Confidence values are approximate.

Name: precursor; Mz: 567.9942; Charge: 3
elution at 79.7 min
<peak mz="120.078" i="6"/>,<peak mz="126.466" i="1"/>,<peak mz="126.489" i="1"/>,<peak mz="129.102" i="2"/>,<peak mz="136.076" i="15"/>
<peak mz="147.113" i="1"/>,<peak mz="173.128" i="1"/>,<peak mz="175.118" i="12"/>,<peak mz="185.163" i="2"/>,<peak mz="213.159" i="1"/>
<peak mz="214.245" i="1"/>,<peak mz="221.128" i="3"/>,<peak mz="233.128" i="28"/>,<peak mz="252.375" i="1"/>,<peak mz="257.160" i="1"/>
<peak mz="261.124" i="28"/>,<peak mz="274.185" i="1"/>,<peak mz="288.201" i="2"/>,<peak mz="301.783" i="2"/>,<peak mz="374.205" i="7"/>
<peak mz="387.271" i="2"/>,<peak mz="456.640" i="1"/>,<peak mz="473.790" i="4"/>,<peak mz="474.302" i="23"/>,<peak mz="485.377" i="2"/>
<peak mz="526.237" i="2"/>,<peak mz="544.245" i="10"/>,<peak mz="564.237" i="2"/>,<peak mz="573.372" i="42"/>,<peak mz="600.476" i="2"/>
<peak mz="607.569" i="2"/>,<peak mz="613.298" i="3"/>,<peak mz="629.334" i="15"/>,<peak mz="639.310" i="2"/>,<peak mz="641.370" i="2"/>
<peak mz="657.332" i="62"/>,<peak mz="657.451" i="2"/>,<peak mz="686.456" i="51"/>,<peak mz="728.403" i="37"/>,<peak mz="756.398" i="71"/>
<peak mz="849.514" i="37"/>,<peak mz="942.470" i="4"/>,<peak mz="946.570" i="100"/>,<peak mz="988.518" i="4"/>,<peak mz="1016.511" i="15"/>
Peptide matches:
- DRNGTLVPYIVSLVR - very high, 99%
Chemical formula: C76H128N22O22 | Error: +2.0 ppm | Matched intensity: 93% | Bonds covered: 10 of 14 | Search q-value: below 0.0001 | From protein: AAA+ ATPase domain-containing protein (SMACR_02851, A0A8S8ZX32) | Protein positions: 256-270 | Species: Sordaria macrospora | Neutral mass: 1700.961 Da | Order not shown by the fragments: D1-T5
Marked peaks: 175.118: y1, 274.185: y2, 387.271: y3, 474.302: y4, 573.372: y5, 686.456: y6, 849.514: y7, 946.570: y8, 473.790: y8++, 544.245: b5, 657.332: b6, 756.398: b7, 1016.511: b9, 257.160: y2-NH3, 526.237: b5-H2O, 639.310: b6-H2O, 629.334: a6, 728.403: a7, 988.518: a9, 185.163: internal LV-CO, 213.159: internal LV, 233.128: internal PY-CO, 261.124: internal PY, 374.205: internal PYI, 136.076: Y immonium

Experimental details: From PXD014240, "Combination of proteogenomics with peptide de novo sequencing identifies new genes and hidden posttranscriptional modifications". Sample organism: Sordaria macrospora. Experimental condition: strain: R19027 (wild type); genotype: wild type; genome: PRJNA391581; material: mycelium; time: 7 days; medium: BMM liquid medium; method: trypsin digestion, pH 8. Protein digestion was performed with trypsin.